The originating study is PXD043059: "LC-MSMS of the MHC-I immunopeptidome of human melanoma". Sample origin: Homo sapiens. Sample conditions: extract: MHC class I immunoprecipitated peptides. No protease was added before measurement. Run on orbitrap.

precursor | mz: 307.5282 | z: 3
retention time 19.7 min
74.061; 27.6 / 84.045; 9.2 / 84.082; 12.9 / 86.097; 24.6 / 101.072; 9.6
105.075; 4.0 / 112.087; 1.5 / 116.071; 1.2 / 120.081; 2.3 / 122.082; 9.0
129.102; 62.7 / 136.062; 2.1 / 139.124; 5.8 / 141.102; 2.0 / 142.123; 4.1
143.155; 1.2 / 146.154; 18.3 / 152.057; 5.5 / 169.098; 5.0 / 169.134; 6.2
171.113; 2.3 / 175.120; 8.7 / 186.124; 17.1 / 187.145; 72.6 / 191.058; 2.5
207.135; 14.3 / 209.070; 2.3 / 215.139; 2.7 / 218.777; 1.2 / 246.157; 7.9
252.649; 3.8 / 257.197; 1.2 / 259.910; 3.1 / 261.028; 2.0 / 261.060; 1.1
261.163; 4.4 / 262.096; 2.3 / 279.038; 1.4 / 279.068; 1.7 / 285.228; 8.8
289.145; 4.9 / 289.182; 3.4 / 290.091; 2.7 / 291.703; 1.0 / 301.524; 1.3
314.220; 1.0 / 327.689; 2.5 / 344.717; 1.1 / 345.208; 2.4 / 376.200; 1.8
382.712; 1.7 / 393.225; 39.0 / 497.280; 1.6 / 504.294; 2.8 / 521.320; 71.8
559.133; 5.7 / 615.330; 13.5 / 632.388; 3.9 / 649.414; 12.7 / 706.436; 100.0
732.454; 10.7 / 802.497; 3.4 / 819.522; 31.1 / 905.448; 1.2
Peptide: TIGKKFAR
Est. probability: 0.99
Modified residues: none
Elemental formula: C42H73N13O10
Theoretical neutral mass: 919.5603 Da
Mass error: +2.6 ppm
Explained intensity: 66%
From protein: M-phase phosphoprotein 6 (MPHOSPH6, Q99547)
Residues: 124-131
Taxon: Homo sapiens
Measured neutral mass: 919.563 Da
Matched peaks:
74.06	a(1)+
84.08	K-NH3 immonium
86.10	L/I immonium
112.09	R-NH3 immonium
120.08	F immonium
171.11	internal IG
175.12	y(1)+
186.12	internal GK
187.15	a(2)+
215.14	b(2)+
246.16	y(2)+
252.65	y(4)-NH3++
257.20	internal KK
261.16	y(4)++
301.52	parent-H2O+++
314.22	internal GKK
345.21	y(6)-NH3++
376.20	y(3)-NH3+
393.23	y(3)+
504.29	y(4)-NH3+
521.32	y(4)+
632.39	y(5)-NH3+
649.41	y(5)+
706.44	y(6)+
802.50	y(7)-NH3+
819.52	y(7)+